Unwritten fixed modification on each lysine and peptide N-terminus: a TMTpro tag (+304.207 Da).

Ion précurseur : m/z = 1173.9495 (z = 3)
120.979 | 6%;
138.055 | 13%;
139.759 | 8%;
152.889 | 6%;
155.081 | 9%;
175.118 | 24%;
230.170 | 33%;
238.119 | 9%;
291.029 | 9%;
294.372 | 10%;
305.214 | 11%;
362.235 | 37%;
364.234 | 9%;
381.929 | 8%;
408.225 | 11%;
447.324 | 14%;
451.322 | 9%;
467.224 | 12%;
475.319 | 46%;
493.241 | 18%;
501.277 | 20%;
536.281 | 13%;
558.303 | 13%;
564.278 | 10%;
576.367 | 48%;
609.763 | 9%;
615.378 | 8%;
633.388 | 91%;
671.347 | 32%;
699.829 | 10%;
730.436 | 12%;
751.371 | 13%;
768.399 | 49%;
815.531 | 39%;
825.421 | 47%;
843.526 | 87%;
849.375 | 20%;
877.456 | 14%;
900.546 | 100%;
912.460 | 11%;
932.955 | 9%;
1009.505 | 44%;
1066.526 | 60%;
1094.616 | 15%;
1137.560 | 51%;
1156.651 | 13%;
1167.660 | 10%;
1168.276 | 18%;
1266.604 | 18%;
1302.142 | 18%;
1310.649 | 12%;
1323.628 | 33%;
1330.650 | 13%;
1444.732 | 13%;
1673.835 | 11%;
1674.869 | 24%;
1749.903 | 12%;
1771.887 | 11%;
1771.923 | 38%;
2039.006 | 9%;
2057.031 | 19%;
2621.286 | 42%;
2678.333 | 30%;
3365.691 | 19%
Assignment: GLTGPIGPP(+15.99)GP(+15.99)AGAP(+15.99)GDKGEAGPSGPP(+15.99)GPTGAR [60%] or GLTGPIGP(+15.99)P(+15.99)GPAGAP(+15.99)GDKGEAGPSGPP(+15.99)GPTGAR [5%]
The site of the modification is ambiguous.
Observed mass: 3518.827 Da
Annotation (top candidate): y1 175.118, y5 501.277, y6 558.303, y7 671.347, y8 768.399, y9 825.421, y10 912.460, y11 1009.505, y12 1066.526, y13 1137.560, y14 1266.604, y15 1323.628, y26²⁺ 1310.649, b1 362.235, b2 475.319, b3 576.367, b4 633.388, b5 730.436, b6 843.526, b7 900.546, b10 1167.660, y8-NH3 751.371, y26-NH3²⁺ 1302.142, y27-NH3²⁺ 1330.650, b4-H2O 615.378, a2 447.324, a6 815.531, precursor-NH3³⁺ 1168.276, int GP 155.081, cleaved tag 305.214

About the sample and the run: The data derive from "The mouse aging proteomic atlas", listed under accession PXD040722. Derived from Mus musculus. Sample details: strain: C57BL/6J; genotype: wild type; mixed in run: ages 6, 15, 24 and 30 months. Proteins were cut into peptides with trypsin. Which instrument? Orbitrap Fusion Lumos.